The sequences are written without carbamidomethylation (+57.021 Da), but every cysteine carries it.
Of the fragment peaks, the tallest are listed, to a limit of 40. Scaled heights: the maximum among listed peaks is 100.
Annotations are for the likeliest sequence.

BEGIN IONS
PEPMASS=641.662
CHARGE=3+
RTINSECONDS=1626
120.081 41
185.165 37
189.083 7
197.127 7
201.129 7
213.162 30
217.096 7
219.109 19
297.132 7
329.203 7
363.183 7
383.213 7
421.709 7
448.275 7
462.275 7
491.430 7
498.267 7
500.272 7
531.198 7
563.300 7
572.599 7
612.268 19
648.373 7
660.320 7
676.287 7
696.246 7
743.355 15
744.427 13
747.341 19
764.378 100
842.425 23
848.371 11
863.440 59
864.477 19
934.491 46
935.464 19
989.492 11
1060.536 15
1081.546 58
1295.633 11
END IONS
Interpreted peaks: 363.183 -> y3, 563.300 -> y5, 764.378 -> y7, 863.440 -> y8, 934.491 -> y9, 1081.546 -> y10, 1295.633 -> y12, 213.162 -> b2, 500.272 -> b5, 743.355 -> b7, 842.425 -> b8, 989.492 -> b9, 1060.536 -> b10, 660.320 -> y6-NH3, 747.341 -> y7-NH3, 185.165 -> a2, 120.081 -> Imm-F
Best candidate: VITDAQDVFAVSNSLSEK (very high)
Formula: C83H135N21O31
Intensity explained: 69%
Bonds covered: 10 of 17
Measured neutral mass: 1921.964 Da
Stretches of unproven order: V1-I2, T3-A5, S12-N13, S14-L15, S16-K18

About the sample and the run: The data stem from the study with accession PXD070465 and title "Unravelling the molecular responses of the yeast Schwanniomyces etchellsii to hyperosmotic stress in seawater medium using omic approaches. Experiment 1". Conditions of this sample: organism: Schwanniomyces etchellsii; strain: CECT 11406; material: yeast cells. The enzyme used for digestion was trypsin. MS/MS acquired on TripleTOF 6600+.